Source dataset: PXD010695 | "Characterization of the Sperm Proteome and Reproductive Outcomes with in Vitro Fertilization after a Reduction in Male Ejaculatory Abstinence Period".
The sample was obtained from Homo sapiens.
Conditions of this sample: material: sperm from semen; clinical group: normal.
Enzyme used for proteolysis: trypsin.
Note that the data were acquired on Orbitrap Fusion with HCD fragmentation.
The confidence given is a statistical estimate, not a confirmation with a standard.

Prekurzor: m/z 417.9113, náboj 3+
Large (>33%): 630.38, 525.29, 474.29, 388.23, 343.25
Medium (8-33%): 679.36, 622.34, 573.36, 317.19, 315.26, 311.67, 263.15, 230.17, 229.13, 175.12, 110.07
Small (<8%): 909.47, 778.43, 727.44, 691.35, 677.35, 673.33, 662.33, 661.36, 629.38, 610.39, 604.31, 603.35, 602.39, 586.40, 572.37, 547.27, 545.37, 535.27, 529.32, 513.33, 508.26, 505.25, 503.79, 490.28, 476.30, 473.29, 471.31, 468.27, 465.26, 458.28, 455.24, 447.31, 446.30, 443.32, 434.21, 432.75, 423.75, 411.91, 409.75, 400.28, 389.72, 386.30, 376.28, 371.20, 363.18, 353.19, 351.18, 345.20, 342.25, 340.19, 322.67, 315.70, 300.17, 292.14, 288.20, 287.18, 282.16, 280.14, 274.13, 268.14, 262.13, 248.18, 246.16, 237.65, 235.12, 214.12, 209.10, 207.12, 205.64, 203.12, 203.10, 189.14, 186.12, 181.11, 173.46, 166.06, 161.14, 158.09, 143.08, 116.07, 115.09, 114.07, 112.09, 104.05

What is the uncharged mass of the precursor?
By the relation M = (m/z − 1.00728) × 3, M is 1250.712 Da.

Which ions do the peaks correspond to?
M immonium at 104.05, H immonium at 110.07, R-NH3 immonium at 112.09, internal AA-CO at 115.09, internal AA at 143.08, y1-NH3 at 158.09, y1 at 175.12, internal HA-CO at 181.11, internal PH-CO at 207.12, internal HA at 209.10, internal AAA at 214.12, y2-NH3 at 229.13, tag ion at 230.17, internal PH at 235.12, y2 at 246.16, y5 2+ at 263.15, internal HAA at 280.14, internal GPH at 292.14, y3-NH3 at 300.17, y6 2+ at 311.67, a1 at 315.26, y3 at 317.19, y7 2+ at 340.19, b1 at 343.25, internal HAAA at 351.18, internal GPHA at 363.18, y4-NH3 at 371.20, y4 at 388.23, y8 2+ at 389.72, prec-H2O 3+ at 411.91, b6-H2O 2+ at 423.75, b6 2+ at 432.75, a2 at 446.30, y9 2+ at 455.24, b7 2+ at 468.27, b2 at 474.29, b8 2+ at 503.79, y5-NH3 at 508.26, y5 at 525.29, a3 at 545.37, b3 at 573.36, a4 at 602.39, y6 at 622.34, b4 at 630.38, y7-NH3 at 662.33, y7 at 679.36, b5 at 727.44, y8 at 778.43, y9 at 909.47

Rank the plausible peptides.
(+229.16)-LMVGPHAAAR (0.99)

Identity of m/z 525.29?
mz=525.29; ion=y5; description=the last 5 residues (HAAAR), charge 1+

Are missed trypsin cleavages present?
There are none.

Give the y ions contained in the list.
y1, y2, y3, y4, y5, y6, y7, y8 and y9.